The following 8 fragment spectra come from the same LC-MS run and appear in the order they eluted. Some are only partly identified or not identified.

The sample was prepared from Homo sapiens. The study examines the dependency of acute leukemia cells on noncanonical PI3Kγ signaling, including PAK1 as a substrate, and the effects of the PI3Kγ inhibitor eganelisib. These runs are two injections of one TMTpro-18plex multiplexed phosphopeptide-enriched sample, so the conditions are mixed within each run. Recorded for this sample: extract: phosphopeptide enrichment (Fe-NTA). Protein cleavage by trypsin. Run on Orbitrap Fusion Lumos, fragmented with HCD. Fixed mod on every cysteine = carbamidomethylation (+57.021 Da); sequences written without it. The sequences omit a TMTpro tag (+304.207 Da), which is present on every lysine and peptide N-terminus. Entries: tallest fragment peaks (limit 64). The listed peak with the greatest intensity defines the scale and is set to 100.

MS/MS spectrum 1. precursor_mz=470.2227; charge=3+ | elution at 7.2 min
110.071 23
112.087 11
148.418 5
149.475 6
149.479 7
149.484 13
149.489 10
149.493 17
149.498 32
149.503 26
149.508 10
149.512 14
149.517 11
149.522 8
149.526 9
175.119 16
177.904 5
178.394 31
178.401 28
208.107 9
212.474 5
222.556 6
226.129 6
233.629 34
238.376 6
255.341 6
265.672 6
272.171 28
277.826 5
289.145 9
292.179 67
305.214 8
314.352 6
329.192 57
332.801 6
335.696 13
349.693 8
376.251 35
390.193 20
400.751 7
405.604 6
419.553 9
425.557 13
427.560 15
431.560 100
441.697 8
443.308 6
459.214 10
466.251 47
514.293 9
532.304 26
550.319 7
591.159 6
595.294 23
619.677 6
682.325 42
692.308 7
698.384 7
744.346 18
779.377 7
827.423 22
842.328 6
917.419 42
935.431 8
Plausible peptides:
1. ASS(+79.97)PSEHGPR 0.85
2. AS(+79.97)SPSEHGPR 0.10
These differ only in where the modification sits.
Elemental formula: C49[13C]7H91N16[15N]2O22P
Calculated monoisotopic mass: 1407.6468 Da
Species: Homo sapiens
Order not shown by the fragments: S2-S3
Ions assigned (first sequence): 110.07 -> imm(H), 112.09 -> imm(R-NH3), 175.12 -> y1, 233.63 -> y4++, 272.17 -> y2, 289.15 -> y5-H2O++, 305.21 -> tag ion, 329.19 -> y3, 376.25 -> b1, 390.19 -> y7++, 466.25 -> y4, 532.30 -> b3-H3PO4, 595.29 -> y5, 682.33 -> y6, 779.38 -> y7, 935.43 -> y9-H3PO4

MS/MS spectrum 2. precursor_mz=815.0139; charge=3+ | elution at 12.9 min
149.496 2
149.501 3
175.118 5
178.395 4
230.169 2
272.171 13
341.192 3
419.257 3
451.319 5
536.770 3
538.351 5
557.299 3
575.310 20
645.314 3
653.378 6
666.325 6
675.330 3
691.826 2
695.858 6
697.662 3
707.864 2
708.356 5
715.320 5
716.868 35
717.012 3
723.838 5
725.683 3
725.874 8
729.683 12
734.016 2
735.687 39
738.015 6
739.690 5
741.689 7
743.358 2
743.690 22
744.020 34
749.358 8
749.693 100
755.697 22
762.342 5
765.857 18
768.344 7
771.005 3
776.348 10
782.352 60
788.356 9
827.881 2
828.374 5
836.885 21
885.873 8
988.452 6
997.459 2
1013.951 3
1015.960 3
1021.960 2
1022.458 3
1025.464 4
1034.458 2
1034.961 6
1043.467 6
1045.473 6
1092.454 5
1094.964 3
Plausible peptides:
1. NSS(+79.97)PEDRYEEQERS(+79.97)PR 0.90
2. NS(+79.97)SPEDRYEEQERS(+79.97)PR 0.05
These differ only in where the modification sits.
Elemental formula: C87[13C]7H150N28[15N]2O42P2
Calculated monoisotopic mass: 2442.0175 Da
Species: Homo sapiens
Order not shown by the fragments: S2-S3, P4-S14
Ions assigned (first sequence): 175.12 -> y1, 272.17 -> y2, 341.19 -> y3-H3PO4, 419.26 -> b1, 536.77 -> b7-H3PO4++, 575.31 -> b3-H3PO4, 666.33 -> y10-H3PO4++, 723.84 -> y11-H3PO4++, 782.35 -> p-H3PO4+++, 788.36 -> y12-H3PO4++, 836.89 -> y13-H3PO4++, 885.87 -> y13++

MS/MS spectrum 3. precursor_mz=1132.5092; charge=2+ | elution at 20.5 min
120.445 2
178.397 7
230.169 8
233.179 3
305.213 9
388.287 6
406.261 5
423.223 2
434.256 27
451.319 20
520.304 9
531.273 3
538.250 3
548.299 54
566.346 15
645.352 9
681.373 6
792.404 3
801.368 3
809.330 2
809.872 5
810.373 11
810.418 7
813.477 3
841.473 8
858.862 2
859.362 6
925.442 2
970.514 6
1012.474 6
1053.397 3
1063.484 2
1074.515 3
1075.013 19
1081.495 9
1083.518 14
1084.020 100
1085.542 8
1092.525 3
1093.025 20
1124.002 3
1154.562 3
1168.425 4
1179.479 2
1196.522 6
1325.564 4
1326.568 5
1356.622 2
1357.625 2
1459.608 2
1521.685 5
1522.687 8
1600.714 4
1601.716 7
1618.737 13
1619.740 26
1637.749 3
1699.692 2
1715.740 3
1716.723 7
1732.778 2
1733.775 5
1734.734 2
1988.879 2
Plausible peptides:
1. ENPPVEDS(+79.97)SDEDDK 0.98
Elemental formula: C78[13C]14H145N18[15N]4O41P
Calculated monoisotopic mass: 2263.0026 Da
Species: Homo sapiens
Order not shown by the fragments: P4-V5
Ions assigned: 305.21 -> tag ion, 406.26 -> a1, 423.22 -> internal PPVE, 434.26 -> b1, 451.32 -> y1, 520.30 -> a2, 531.27 -> b2-NH3, 538.25 -> internal PPVED, 548.30 -> b2, 566.35 -> y2, 645.35 -> b3, 681.37 -> y3, 792.40 -> y4-H2O, 809.87 -> y12-H3PO4++, 810.42 -> y4, 813.48 -> a5, 841.47 -> b5, 858.86 -> y12++, 925.44 -> y5, 970.51 -> b6, 1012.47 -> y6, 1081.50 -> y7-H3PO4, 1083.52 -> p-H3PO4++, 1085.54 -> b7, 1124.00 -> p-NH3++, 1154.56 -> b8-H3PO4, 1179.48 -> y7, 1196.52 -> y8-H3PO4, 1325.56 -> y9-H3PO4, 1326.57 -> y9-H3PO4 13C, 1356.62 -> b10-H3PO4, 1357.63 -> b10-H3PO4 13C, 1521.69 -> y11-H3PO4, 1522.69 -> y11-H3PO4 13C, 1618.74 -> y12-H3PO4, 1699.69 -> y12-NH3, 1716.72 -> y12, 1732.78 -> y13-H3PO4, 1733.78 -> y13-H3PO4 13C

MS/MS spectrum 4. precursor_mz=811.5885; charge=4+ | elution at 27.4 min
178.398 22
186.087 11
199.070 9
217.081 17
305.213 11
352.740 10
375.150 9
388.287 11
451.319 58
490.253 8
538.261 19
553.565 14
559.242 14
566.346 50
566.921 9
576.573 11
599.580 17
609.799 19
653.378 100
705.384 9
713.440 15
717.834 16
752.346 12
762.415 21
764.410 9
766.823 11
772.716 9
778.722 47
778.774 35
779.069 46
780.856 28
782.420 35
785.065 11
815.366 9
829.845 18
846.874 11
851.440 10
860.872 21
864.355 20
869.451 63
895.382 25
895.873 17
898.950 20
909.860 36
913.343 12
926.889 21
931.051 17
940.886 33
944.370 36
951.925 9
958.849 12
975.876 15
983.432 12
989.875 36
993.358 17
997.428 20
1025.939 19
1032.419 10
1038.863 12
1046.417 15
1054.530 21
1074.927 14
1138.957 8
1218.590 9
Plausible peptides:
1. ERDSELS(+79.97)DTDS(+79.97)GCCLGQSESDK 0.50
2. ERDS(+79.97)ELSDTDS(+79.97)GCCLGQSESDK 0.45
These differ only in where the modification sits.
Species: Homo sapiens
Ions assigned (first sequence): 186.09 -> internal GQ, 199.07 -> internal SE-H2O, 217.08 -> internal SE, 305.21 -> tag ion, 451.32 -> y1, 490.25 -> y6-H2O++, 566.35 -> y2, 609.80 -> b8-H3PO4++, 653.38 -> y3, 705.38 -> b3, 717.83 -> b10-H3PO4++, 764.41 -> y4-H2O, 766.82 -> b10++, 782.42 -> y4, 829.85 -> b12-H3PO4++, 851.44 -> y5-H2O, 869.45 -> y5, 909.86 -> b13-H3PO4++, 958.85 -> b13++, 989.88 -> b14-H3PO4++, 1038.86 -> b14++, 1046.42 -> b15-H3PO4++, 1054.53 -> y7, 1074.93 -> b16-H3PO4++, 1138.96 -> b17-H3PO4++, 1218.59 -> b8-H3PO4

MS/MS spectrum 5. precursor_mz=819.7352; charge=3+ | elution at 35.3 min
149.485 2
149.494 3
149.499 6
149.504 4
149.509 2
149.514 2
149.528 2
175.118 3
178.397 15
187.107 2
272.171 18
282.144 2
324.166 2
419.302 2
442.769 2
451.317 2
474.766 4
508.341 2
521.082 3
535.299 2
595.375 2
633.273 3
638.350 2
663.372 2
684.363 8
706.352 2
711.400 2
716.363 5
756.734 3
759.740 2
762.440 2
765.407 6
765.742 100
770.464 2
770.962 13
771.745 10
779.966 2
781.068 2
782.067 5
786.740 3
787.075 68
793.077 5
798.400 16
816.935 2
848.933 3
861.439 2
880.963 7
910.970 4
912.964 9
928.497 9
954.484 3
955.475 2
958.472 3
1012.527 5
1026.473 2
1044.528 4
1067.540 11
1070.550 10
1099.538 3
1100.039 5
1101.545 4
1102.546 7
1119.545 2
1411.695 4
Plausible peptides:
1. M(+15.99)SVPGRPAGEEPPAQPPS(+79.97)PR 0.90
Elemental formula: C96[13C]7H167N28[15N]2O35PS
Calculated monoisotopic mass: 2456.1844 Da
Species: Homo sapiens
Order not shown by the fragments: M1-V3, P4-R6, P7-E11, P12-A14, P16-S18
Ions assigned: 175.12 -> y1, 272.17 -> y2, 474.77 -> b6++, 535.30 -> y5-H3PO4, 633.27 -> y5, 638.35 -> b3, 706.35 -> y14-H3PO4++, 716.36 -> b11++, 787.08 -> p-H3PO4+++, 798.40 -> p-CH4SO+++, 848.93 -> b14++, 861.44 -> y17-H3PO4++, 910.97 -> y18-H3PO4++, 912.96 -> b15++, 928.50 -> y9-H3PO4, 954.48 -> y19-H3PO4++, 1026.47 -> y9, 1044.53 -> b18-H3PO4++, 1411.70 -> y14-H3PO4

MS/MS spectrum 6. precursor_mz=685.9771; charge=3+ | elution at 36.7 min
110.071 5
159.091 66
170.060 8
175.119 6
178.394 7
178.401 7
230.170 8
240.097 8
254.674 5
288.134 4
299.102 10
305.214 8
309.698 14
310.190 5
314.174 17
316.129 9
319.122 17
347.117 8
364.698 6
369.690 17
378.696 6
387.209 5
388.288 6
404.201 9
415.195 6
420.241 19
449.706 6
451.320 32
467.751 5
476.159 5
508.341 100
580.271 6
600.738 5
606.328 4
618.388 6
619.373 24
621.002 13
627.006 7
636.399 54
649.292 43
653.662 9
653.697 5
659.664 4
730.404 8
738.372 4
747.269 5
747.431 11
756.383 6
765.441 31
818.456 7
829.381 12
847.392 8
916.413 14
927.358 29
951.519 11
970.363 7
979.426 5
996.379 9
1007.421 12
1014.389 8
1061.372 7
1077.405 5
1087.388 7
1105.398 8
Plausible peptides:
1. DCS(+79.97)PTCWEQGK 0.99
Elemental formula: C71[13C]14H133N18[15N]4O30PS2
Calculated monoisotopic mass: 2054.9088 Da
Species: Homo sapiens
Order not shown by the fragments: P4-C6
Ions assigned: 159.09 -> imm(W), 254.67 -> y2++, 288.13 -> internal WE-CO, 305.21 -> tag ion, 310.19 -> y3-NH3++, 316.13 -> internal WE, 319.12 -> internal CW-CO, 347.12 -> internal CW, 420.24 -> b1, 451.32 -> y1, 467.75 -> y5-NH3++, 476.16 -> internal CWE, 508.34 -> y2, 580.27 -> b2, 618.39 -> y3-H2O, 619.37 -> y3-NH3, 636.40 -> y3, 649.29 -> b3-H3PO4, 747.27 -> b3, 747.43 -> y4-H2O, 765.44 -> y4, 847.39 -> b5-H3PO4, 927.36 -> b5-H2O, 951.52 -> y5, 1007.42 -> b6-H3PO4, 1077.41 -> a6, 1087.39 -> b6-H2O, 1105.40 -> b6

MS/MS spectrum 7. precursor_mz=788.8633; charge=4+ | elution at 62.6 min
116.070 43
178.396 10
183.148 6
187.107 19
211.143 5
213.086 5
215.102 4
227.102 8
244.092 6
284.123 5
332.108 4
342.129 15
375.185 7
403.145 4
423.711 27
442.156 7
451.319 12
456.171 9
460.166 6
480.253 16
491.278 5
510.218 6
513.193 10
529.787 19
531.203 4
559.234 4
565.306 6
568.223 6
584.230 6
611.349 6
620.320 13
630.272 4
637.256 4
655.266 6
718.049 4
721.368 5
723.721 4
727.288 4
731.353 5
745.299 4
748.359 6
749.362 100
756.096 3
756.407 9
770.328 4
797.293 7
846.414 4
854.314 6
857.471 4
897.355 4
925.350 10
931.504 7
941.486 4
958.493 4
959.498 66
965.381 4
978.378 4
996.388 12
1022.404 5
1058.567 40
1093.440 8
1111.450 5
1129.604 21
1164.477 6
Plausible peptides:
1. GEEEPLVASEDGAVDAPAPDEPEGGDGAAP 0.90
Elemental formula: C126[13C]7H203N31[15N]2O55
Calculated monoisotopic mass: 3151.4278 Da
Species: Homo sapiens
Order not shown by the fragments: G1-E2, S9-A18, P19-E21, P22-A28
Ions assigned: 116.07 -> y1, 183.15 -> internal PL-CO, 187.11 -> y2, 211.14 -> internal PL, 213.09 -> internal PD, 215.10 -> internal VD, 227.10 -> internal EP, 244.09 -> internal DGA, 284.12 -> internal DAP, 332.11 -> internal SED, 342.13 -> internal PDE, 403.15 -> internal ASED, 456.17 -> internal PEGGD, 491.28 -> b2, 510.22 -> internal PAPDE, 513.19 -> internal PEGGDG, 568.22 -> internal PDEPE, 620.32 -> b3, 655.27 -> y8-H2O, 721.37 -> a4, 731.35 -> b4-H2O, 749.36 -> b4, 770.33 -> y9, 846.41 -> b5, 931.50 -> a6, 941.49 -> b6-H2O, 959.50 -> b6, 996.39 -> y11-H2O, 1058.57 -> b7, 1093.44 -> y12-H2O, 1111.45 -> y12, 1129.60 -> b8, 1164.48 -> y13-H2O

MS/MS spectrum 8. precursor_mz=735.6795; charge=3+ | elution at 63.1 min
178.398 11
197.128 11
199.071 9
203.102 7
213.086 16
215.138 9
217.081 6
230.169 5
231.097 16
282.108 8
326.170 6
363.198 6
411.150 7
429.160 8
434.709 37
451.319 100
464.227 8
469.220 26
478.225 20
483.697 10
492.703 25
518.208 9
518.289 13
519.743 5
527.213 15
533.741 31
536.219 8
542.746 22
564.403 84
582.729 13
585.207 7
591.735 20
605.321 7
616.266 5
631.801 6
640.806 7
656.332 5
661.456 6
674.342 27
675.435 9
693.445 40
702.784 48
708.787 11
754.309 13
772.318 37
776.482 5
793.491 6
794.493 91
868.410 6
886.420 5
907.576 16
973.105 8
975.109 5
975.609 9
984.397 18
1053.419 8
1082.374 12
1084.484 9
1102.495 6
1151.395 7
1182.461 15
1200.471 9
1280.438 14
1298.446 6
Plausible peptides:
1. S(+79.97)GSSS(+79.97)PDSEITELK 0.50
2. SGS(+79.97)SS(+79.97)PDSEITELK 0.45
These differ only in where the modification sits.
Species: Homo sapiens
Ions assigned (first sequence): 197.13 -> internal IT-H2O, 199.07 -> internal SE-H2O, 203.10 -> internal TE-CO, 213.09 -> internal PD, 215.14 -> internal IT, 217.08 -> internal SE, 231.10 -> internal TE, 429.16 -> internal PDSE, 451.32 -> y1, 518.29 -> b3-H3PO4, 564.40 -> y2, 605.32 -> b4-H3PO4, 616.27 -> b3, 675.44 -> y3-H2O, 693.45 -> y3, 772.32 -> b5-H3PO4, 776.48 -> y4-H2O, 794.49 -> y4, 907.58 -> y5, 984.40 -> b7-H3PO4, 1082.37 -> b7, 1151.40 -> b8-H2O, 1200.47 -> b9-H3PO4, 1280.44 -> b9-H2O, 1298.45 -> b9